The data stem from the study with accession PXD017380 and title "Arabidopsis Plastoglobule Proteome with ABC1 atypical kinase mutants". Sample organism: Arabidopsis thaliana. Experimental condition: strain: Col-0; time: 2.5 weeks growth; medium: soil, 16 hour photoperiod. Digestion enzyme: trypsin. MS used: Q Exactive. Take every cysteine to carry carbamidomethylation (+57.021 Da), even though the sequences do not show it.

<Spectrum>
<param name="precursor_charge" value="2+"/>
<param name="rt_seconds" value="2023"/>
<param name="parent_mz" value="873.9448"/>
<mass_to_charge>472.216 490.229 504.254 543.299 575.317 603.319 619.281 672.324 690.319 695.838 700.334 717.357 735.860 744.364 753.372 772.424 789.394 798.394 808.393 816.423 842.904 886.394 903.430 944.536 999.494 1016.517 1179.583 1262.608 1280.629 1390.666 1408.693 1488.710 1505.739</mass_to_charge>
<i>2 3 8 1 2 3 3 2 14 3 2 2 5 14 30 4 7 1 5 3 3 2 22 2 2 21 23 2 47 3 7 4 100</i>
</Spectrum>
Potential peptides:
1) IQPQTYLNVADNSGAR 0.99
Chemical formula: C74H119N23O26
Mass error: +3.1 ppm
Share of listed intensity explained: 92%
Cleavages seen: 10 of 15
Organism: Arabidopsis thaliana
Neutral mass: 1745.875 Da
Explained peaks: 504.254 [y5], 619.281 [y6], 690.319 [y7], 789.394 [y8], 903.430 [y9], 1016.517 [y10], 1179.583 [y11], 1280.629 [y12], 1408.693 [y13], 1505.739 [y14], 753.372 [y14^2], 999.494 [y10-NH3], 1262.608 [y12-H2O], 1390.666 [y13-H2O], 695.838 [y13-H2O^2], 1488.710 [y14-NH3], 744.364 [y14-H2O^2], 808.393 [y15-H2O^2], 490.229 [PQTY internal], 603.319 [PQTYL internal], 717.357 [PQTYLN internal]